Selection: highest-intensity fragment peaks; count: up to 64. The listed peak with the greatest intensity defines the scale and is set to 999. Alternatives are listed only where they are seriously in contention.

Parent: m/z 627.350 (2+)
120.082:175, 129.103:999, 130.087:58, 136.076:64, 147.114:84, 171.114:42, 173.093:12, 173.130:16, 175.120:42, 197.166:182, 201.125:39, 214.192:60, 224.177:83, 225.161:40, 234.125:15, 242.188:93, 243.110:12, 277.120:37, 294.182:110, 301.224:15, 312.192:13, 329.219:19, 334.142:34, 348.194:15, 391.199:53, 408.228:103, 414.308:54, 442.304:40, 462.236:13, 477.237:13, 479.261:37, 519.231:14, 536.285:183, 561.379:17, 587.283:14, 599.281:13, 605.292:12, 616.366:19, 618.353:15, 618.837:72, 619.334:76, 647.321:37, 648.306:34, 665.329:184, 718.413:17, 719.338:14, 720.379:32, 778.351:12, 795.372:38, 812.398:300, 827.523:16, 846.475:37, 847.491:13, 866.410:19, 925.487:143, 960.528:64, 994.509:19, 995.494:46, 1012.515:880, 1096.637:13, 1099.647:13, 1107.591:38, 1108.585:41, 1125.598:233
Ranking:
1) KISLFEGANFK (confidence 99%)
Chemical formula: C59H92N14O16 | Matched intensity: 89% | Bonds covered: 10 of 10 | Precursor neutral mass: 1252.685 Da | Residues the ladder does not order: none
Marked peaks:
120.082:175 = F immonium, 129.103:999 = y1-H2O, 130.087:58 = y1-NH3, 136.076:64 = none, 147.114:84 = y1, 171.114:42 = none, 173.093:12 = none, 173.130:16 = internal IS-CO, 175.120:42 = none, 197.166:182 = none, 201.125:39 = internal IS, 214.192:60 = a2, 224.177:83 = b2-H2O, 225.161:40 = b2-NH3, 234.125:15 = none, 242.188:93 = b2, 243.110:12 = internal GAN, 277.120:37 = internal FE, 294.182:110 = y2, 301.224:15 = a3, 312.192:13 = b3-NH3, 329.219:19 = b3, 334.142:34 = internal FEG, 348.194:15 = internal SLF, 391.199:53 = y3-NH3, 408.228:103 = y3, 414.308:54 = a4, 442.304:40 = b4, 462.236:13 = y4-NH3, 477.237:13 = internal SLFE, 479.261:37 = y4, 519.231:14 = none, 536.285:183 = y5, 561.379:17 = none, 587.283:14 = none, 599.281:13 = none, 605.292:12 = none, 616.366:19 = none, 618.353:15 = prec-H2O^2, 618.837:72 = prec-NH3^2, 619.334:76 = prec-NH3^2 isotope, 647.321:37 = y6-H2O, 648.306:34 = y6-NH3, 665.329:184 = y6, 718.413:17 = b6, 719.338:14 = none, 720.379:32 = none, 778.351:12 = none, 795.372:38 = y7-NH3, 812.398:300 = y7, 827.523:16 = none, 846.475:37 = b8, 847.491:13 = none, 866.410:19 = none, 925.487:143 = y8, 960.528:64 = b9, 994.509:19 = y9-H2O, 995.494:46 = y9-NH3, 1012.515:880 = y9, 1096.637:13 = none, 1099.647:13 = none, 1107.591:38 = b10, 1108.585:41 = b10 isotope, 1125.598:233 = y10

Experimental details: This one is from Homo sapiens. Fragmentation | HCD.